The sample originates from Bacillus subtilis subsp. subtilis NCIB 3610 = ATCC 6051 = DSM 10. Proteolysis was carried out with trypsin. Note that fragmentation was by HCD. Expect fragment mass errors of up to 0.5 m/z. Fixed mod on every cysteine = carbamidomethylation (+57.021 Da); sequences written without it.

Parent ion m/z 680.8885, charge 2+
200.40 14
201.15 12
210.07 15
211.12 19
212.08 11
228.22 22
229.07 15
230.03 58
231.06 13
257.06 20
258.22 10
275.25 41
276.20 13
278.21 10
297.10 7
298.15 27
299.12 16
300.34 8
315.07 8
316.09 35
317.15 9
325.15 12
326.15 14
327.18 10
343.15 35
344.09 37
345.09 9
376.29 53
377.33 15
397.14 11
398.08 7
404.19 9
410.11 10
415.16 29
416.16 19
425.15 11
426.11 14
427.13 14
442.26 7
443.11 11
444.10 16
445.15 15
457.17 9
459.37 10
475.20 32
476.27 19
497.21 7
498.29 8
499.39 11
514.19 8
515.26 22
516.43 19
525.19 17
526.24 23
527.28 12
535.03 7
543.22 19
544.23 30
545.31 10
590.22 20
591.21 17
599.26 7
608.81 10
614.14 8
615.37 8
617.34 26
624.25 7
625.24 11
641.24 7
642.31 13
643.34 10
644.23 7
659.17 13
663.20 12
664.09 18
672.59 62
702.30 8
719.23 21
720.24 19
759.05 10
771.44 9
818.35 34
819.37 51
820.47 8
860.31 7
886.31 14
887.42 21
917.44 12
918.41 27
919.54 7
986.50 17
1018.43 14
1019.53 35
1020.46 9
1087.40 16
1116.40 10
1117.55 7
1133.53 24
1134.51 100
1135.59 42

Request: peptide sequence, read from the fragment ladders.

With a charge of 2+, the precursor at m/z 680.8885 amounts to 1359.762 Da as a neutral molecule.

The y series goes from the C-terminus, and its starting value is water plus a proton (19.018):
y2 275.25: +256.23 = a gap consistent with K/Q + K/Q
y3 376.29: +101.04 = T
y4 475.20: +98.91 = V
y5 590.22: +115.02 = D
y6 719.23: +129.01 = E
y7 818.35: +99.12 = V
y8 917.44: +99.09 = V
y9 1018.43: +100.99 = T
y10 1133.53: +115.10 = D
Whole peptide (MH+) minus the last y ion: 227.24 = a gap that could be A + R, or K/Q + V, or L/I + N

b ladder from the N-terminus, baseline proton = 1.007:
b2 228.22: +227.21 = a gap that could be A + R, or K/Q + V, or L/I + N
b3 343.15: +114.93 = D
b4 444.10: +100.95 = T
b5 543.22: +99.12 = V
b6 642.31: +99.09 = V
b7 771.44: +129.13 = E
b8 886.31: +114.87 = D

What the steps support is {227.21}DTVVEDVT{256.23}; they leave the rest open.

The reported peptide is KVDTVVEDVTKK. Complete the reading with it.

Gap 227.21 -> KV (227.163)
Gap 256.23 -> KK (256.190)
Peptide mass: 1359.761 Da (calculated).

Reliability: 0.99
Peaks accounted for:
210.07,b2-18
211.12,b2-17
228.22,b2
257.06,y2-18
275.25,y2
315.07,a3
325.15,b3-18
326.15,b3-17
343.15,b3
376.29,y3
377.33,y3 iso1
426.11,b4-18
427.13,b4-17
444.10,b4
459.37,y8^2+
475.20,y4
515.26,a5
525.19,b5-18
526.24,b5-17
543.22,b5
590.22,y5
624.25,b6-18
625.24,b6-17
642.31,b6
702.30,y6-17
719.23,y6
771.44,b7
818.35,y7
886.31,b8
917.44,y8
1018.43,y9
1133.53,y10